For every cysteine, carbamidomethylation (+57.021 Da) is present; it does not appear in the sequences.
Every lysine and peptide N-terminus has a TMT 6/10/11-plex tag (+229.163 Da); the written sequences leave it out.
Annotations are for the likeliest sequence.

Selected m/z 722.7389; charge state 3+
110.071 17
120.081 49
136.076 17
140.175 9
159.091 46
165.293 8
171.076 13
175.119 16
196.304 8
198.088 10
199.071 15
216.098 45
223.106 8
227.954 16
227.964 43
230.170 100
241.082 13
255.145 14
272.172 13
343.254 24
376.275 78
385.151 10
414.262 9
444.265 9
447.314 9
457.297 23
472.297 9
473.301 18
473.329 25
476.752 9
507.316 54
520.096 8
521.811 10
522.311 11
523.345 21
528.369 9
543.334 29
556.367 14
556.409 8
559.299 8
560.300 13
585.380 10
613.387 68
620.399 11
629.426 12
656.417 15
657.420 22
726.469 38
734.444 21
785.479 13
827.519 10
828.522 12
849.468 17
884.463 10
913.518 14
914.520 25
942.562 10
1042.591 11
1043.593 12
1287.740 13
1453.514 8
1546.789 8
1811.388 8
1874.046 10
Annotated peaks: 376.28: y1 +K, 507.32: y2 +M, 620.40: y3 +L, 734.44: y4 +N, 849.47: y5 +D, 343.25: b1 +L, 457.30: b2 +N, 556.37: b3 +V, 613.39: b4 +G, 726.47: b5 +L, 827.52: b6 +T, 1546.79: b12, 528.37: a3, 120.08: Imm-F, 230.17: intact tag
Best match: LNVGLTNTQFDNLMK (high, 99%)
PTMs: only the fixed ones
Mass error: +1.3 ppm
Source protein: Intermembrane lipid transfer protein Vps13 (Vps13, A1Z713)
Observed mass: 2165.195 Da

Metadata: The sample originates from Drosophila melanogaster. Sample details: material: embryos; time: 18-24 h after egg laying; extract: anti-HA immunoprecipitation; mixed conditions: BRWD3-HA IP and Oregon-R control IP, 3 replicates each. The digesting enzyme was trypsin. MS/MS on Orbitrap Fusion, fragmentation by HCD.